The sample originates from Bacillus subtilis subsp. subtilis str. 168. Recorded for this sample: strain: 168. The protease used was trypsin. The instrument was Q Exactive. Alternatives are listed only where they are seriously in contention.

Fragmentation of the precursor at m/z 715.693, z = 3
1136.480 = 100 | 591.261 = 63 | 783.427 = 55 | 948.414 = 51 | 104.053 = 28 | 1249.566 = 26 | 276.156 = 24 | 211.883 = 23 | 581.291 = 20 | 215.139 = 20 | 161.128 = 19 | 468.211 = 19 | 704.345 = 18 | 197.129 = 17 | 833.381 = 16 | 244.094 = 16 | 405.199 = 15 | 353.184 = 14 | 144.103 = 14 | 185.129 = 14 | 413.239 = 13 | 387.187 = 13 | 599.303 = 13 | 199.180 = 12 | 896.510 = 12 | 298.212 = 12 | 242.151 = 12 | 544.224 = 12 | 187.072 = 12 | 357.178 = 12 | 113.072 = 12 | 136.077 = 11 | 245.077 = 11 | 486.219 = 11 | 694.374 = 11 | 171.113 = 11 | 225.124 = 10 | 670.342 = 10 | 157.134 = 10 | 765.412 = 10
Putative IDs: no confident match
Precursor neutral mass: 2144.057 Da